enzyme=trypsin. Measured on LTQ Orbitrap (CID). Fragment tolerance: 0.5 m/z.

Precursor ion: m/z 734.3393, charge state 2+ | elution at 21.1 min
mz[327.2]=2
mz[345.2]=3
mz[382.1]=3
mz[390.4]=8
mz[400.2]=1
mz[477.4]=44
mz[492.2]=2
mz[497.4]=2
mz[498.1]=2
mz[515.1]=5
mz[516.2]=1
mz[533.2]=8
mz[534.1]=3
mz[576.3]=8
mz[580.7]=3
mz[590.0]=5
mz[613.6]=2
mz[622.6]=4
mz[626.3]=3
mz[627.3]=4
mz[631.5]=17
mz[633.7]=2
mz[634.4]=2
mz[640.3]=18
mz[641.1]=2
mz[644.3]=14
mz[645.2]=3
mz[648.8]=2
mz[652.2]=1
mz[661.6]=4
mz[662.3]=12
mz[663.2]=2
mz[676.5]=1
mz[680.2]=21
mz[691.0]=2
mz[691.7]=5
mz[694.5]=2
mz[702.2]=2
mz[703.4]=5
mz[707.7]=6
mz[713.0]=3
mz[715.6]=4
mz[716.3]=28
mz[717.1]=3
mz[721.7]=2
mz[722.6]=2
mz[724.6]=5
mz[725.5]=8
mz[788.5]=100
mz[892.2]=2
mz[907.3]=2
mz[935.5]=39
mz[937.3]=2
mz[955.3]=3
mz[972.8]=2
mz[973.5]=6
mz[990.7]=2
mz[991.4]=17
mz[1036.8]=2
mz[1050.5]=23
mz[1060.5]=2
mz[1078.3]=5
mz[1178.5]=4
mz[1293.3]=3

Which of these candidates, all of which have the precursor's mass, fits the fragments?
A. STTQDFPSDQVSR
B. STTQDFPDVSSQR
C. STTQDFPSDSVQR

Best fit: B
How many b and y ions match? 10 for A, 16 for B and 10 for C.

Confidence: 99%
Matched peaks: {"477.4": "y4", "515.1": "b5-18", "533.2": "b5", "534.1": "b5 13C", "576.3": "y5", "590.0": "y10^2", "631.5": "y11-18^2", "640.3": "y11^2", "662.3": "b6-18", "680.2": "b6", "725.5": "precursor-18^2", "788.5": "y7", "935.5": "y8", "973.5": "b9-18", "991.4": "b9", "1050.5": "y9", "1178.5": "y10"}